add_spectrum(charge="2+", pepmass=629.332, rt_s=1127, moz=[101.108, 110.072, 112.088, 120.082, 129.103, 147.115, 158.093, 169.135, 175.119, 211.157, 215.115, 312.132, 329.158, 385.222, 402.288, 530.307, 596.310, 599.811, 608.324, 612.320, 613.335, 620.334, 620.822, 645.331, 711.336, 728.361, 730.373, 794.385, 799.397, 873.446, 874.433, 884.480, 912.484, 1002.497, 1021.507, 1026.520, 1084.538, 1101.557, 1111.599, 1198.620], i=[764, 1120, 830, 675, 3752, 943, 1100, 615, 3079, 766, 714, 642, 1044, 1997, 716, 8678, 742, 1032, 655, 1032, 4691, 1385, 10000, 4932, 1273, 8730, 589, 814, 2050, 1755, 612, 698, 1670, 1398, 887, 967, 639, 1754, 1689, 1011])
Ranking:
  RVEIDDALNGR (confidence 99%)
PTMs: none; Monoisotopic mass: 1256.6473 Da; Share of listed intensity explained: 76%; Bonds covered: 9 of 10; Protein: Chemotaxis protein (C3Y92_15715, A0A4P6HT41); Residues: 128-138
Annotation:
* 175.119 = y1 +R
* 530.307 = y5
* 645.331 = y6 +D
* 873.446 = y8 +ID
* 1002.497 = y9 +E
* 1101.557 = y10 +V
* 385.222 = b3 +RVE
* 613.335 = b5 +ID
* 728.361 = b6 +D
* 799.397 = b7 +A
* 912.484 = b8 +L
* 1026.520 = b9 +N
* 158.093 = y1-NH3
* 215.115 = y2-NH3
* 329.158 = y3-NH3
* 1084.538 = y10-NH3
* 596.310 = b5-NH3
* 711.336 = b6-NH3
* 620.334 = p-H2O++
* 620.822 = p-NH3++
* 112.088 = imm(R-NH3)

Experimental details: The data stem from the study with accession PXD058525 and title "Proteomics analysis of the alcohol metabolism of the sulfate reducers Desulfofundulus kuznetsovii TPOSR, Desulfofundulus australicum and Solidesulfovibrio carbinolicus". Sample details: material: cells; genotype: wild type; treatment: electron donor: methanol; dose: 20 mM; medium: sulfate basal medium with cobalt and vitamin B12; time: mid-exponential phase. The peptides come from proteins digested with trypsin. Instrument: Orbitrap Exploris 480, HCD.